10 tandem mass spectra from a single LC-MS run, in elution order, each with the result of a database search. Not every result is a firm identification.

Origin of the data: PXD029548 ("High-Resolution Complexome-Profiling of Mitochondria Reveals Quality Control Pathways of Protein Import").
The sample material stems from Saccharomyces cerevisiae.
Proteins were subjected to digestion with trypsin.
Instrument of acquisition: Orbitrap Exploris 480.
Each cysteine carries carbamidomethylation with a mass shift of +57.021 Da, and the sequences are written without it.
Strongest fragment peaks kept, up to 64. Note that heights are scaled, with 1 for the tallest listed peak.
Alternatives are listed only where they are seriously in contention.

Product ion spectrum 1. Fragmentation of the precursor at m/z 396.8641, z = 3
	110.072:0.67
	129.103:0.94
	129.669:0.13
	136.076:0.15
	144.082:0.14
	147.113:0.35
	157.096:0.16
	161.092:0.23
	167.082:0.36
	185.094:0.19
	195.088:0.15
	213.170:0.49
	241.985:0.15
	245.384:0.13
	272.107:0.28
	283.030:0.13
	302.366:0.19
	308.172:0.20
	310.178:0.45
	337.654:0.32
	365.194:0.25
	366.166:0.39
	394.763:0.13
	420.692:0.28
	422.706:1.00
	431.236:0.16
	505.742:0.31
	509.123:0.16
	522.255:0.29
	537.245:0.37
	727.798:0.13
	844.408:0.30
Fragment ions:
y2: 161.092
b3: 308.172
b4: 365.194
b9: 844.408
b9 2+: 422.706
b11-H2O 2+: 505.742
imm. H: 110.072
Proposed sequence: IGHGGIHGDPSAA
Conf.: 70%
Other contenders: anything else, probability 30%

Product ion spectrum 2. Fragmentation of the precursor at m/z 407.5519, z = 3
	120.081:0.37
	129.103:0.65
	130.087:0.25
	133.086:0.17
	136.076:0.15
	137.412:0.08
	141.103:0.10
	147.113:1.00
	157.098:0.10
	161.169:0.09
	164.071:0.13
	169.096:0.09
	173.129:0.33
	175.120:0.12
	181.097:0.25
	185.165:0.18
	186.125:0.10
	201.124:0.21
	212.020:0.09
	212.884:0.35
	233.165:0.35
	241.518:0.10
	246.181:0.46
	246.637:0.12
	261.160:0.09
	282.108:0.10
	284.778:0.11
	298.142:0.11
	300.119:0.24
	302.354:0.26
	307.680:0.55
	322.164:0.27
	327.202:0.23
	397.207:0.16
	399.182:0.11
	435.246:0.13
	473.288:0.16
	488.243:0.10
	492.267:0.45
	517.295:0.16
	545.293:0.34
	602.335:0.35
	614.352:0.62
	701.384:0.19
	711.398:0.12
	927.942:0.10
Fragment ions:
y1: 147.113
y2: 246.181
y5: 545.293
b2: 322.164
b3: 435.246
b4: 492.267
b4 2+: 246.637
y1-H2O: 129.103
y1-NH3: 130.087
internal PSD-H2O: 282.108
internal PSD: 300.119
Proposed sequence: [Formyl]-RHLGPSPSDVK
Conf.: 80%
Other contenders: anything else, probability 20%

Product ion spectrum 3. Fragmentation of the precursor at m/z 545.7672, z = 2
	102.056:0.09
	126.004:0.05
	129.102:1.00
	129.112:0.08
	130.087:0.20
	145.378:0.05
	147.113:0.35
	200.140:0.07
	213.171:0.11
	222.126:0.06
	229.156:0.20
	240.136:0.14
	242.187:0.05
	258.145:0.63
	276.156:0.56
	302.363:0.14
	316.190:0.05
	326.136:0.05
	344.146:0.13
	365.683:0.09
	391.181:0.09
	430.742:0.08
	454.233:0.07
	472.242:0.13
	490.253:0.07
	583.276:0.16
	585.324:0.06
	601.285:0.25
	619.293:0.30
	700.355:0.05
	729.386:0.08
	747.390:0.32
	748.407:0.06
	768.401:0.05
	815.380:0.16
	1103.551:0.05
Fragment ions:
y1: 147.113
y2: 276.156
y3: 391.181
y4: 490.253
y5: 619.293
y6: 747.390
y7 2+: 430.742
b3: 344.146
b4: 472.242
b5: 601.285
b6: 700.355
b7: 815.380
y1-H2O: 129.102
y1-NH3: 130.087
y2-H2O: 258.145
y6-H2O: 729.386
y6-NH3 2+: 365.683
b3-H2O: 326.136
b4-H2O: 454.233
b5-H2O: 583.276
internal LK: 242.187
imm. E: 102.056
Proposed sequence: [Formyl]-SDLKEVDEK
Conf.: 90%
Formula: C45H75N11O20
Bond coverage: 7 of 8
Protein's organism: Saccharomyces cerevisiae
Residues whose order the peaks leave open: S1-D2

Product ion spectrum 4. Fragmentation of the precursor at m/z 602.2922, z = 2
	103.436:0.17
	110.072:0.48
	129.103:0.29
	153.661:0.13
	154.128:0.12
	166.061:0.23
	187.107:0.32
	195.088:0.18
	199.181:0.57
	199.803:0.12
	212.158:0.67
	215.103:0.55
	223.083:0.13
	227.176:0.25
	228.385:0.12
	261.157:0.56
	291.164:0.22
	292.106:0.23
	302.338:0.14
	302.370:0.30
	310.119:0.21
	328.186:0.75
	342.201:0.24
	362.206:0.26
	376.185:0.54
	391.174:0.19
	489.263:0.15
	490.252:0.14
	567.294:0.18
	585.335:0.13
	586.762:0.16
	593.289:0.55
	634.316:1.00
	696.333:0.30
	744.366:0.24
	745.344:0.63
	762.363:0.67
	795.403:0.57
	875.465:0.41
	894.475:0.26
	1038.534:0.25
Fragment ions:
y5: 567.294
y6: 696.333
y7: 795.403
y8: 894.475
y10: 1038.534
b1: 166.061
b2: 223.083
b3: 310.119
b3-H2O: 292.106
b4-H2O: 391.174
b5-H2O: 490.252
a2: 195.088
p-H2O 2+: 593.289
internal VVE: 328.186
imm. H: 110.072
Proposed sequence: [Formyl]-HGSVVETGSFR
Conf.: 85%
Other contenders: anything else, probability 15%
Formula: C51H78N16O18
Bond coverage: 6 of 10
Protein's organism: Saccharomyces cerevisiae
Residues whose order the peaks leave open: T7-R11

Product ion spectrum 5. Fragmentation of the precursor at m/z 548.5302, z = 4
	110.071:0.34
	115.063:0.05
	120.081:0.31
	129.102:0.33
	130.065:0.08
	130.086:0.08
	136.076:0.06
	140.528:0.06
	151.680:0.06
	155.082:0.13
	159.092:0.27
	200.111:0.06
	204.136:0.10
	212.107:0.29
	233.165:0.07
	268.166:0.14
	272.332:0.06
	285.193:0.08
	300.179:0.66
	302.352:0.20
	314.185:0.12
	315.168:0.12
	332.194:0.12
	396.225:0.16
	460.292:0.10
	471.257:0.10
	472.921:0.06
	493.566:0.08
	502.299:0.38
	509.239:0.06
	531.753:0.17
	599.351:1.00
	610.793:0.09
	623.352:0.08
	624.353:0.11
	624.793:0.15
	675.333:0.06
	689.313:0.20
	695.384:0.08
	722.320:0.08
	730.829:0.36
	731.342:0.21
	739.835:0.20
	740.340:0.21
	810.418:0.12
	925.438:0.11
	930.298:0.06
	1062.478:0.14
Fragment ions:
y2: 204.136
y3: 332.194
y5: 502.299
y6: 599.351
y6 2+: 300.179
b8: 925.438
b9 2+: 531.753
b10 2+: 624.793
b11 2+: 689.313
b12 2+: 739.835
b12 3+: 493.566
y1-H2O: 129.102
y1-NH3: 130.086
y3-H2O: 314.185
y3-NH3: 315.168
b12-H2O 2+: 730.829
internal PG: 155.082
internal IPG: 268.166
internal PGLQ: 396.225
imm. H: 110.071
imm. W: 159.092
b12 2+ 13C: 740.340
Proposed sequence: SKEHDSLQHWETIPGLQGK as its M+1 isotope
Conf.: 99%
Formula: C96H148N28O31
Bond coverage: 9 of 18
Protein's organism: Saccharomyces cerevisiae
Residues whose order the peaks leave open: S1-Q8, G15-L16, G18-K19

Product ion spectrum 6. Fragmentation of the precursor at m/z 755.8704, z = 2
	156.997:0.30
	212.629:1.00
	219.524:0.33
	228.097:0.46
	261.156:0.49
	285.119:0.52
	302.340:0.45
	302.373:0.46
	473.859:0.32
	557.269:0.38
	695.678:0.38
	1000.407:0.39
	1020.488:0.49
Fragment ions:
y3: 261.156
y10 2+: 557.269
b3: 228.097
b4: 285.119
b10: 1020.488
Proposed sequence: [Formyl]-GAAGIHLEDQMVGGK
Conf.: 40%
Other contenders: anything else, probability 60%

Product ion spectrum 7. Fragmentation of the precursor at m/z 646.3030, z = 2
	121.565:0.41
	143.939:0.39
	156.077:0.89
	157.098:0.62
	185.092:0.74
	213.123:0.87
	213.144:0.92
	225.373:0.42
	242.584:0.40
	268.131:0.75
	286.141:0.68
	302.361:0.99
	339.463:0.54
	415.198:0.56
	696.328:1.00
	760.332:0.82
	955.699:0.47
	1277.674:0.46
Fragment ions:
y1: 156.077
y7: 760.332
b2: 185.092
b3: 286.141
y7-CH4SO: 696.328
b3-H2O: 268.131
b4-H2O: 415.198
a2: 157.098
Proposed sequence: SPTFVGDLTM[Oxidation]AH
Conf.: 85%
Other contenders: anything else, probability 15%
Formula: C56H86N14O19S
Bond coverage: 4 of 11
Protein's organism: Saccharomyces cerevisiae
Peptide ends: one end was not made by the enzyme
Residues whose order the peaks leave open: S1-P2, F4-V5, G6-A11

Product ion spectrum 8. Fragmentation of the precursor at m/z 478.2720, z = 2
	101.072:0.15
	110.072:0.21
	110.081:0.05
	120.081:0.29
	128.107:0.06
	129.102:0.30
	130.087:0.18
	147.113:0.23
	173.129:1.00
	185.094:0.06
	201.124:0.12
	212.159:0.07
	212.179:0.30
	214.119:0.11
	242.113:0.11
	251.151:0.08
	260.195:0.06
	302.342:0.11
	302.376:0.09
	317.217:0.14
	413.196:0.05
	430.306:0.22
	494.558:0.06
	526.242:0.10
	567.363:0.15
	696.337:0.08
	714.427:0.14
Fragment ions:
y1: 147.113
y2: 260.195
y3: 317.217
y4: 430.306
y5: 567.363
y6: 714.427
b2: 242.113
b4: 526.242
b6: 696.337
y1-H2O: 129.102
y1-NH3: 130.087
a2: 214.119
internal HI: 251.151
imm. H: 110.072
imm. F: 120.081
Proposed sequence: [Formyl]-NVFHIGLK
Conf.: 85%
Other contenders: anything else, probability 15%
Formula: C45H70N12O11
Bond coverage: 6 of 7
Protein's organism: Saccharomyces cerevisiae
Residues whose order the peaks leave open: N1-V2

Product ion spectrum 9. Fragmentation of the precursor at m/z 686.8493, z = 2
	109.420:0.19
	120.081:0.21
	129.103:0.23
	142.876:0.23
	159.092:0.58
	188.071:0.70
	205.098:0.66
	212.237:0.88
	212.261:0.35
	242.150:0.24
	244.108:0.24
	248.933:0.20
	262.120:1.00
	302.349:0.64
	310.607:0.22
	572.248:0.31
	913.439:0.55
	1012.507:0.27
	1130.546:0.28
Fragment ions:
y1: 205.098
y2: 262.120
b5: 572.248
b8: 913.439
b9: 1012.507
y2-H2O: 244.108
imm. F: 120.081
imm. W: 159.092
Proposed sequence: FHTDAIIDVVGW
Conf.: 90%
Formula: C65H93N15O18
Bond coverage: 5 of 11
Protein's organism: Saccharomyces cerevisiae
Peptide ends: one end was not made by the enzyme
Residues whose order the peaks leave open: F1-A5, I6-D8

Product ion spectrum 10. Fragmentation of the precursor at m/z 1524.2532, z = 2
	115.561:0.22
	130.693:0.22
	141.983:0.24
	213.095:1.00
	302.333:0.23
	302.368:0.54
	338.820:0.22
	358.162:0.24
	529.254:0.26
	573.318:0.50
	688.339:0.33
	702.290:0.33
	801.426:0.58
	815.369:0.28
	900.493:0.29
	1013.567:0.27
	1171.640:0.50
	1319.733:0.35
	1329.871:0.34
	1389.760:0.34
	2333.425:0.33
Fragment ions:
y5: 573.318
y6: 688.339
y7: 801.426
y8: 900.493
y9: 1013.567
y11: 1171.640
y13: 1389.760
b3: 358.162
b7: 702.290
b8: 815.369
Proposed sequence: [Formyl]-SIETGEGIDWATGEALAFGTLVLDGQNVR
Conf.: 35%
Other contenders: anything else, probability 65%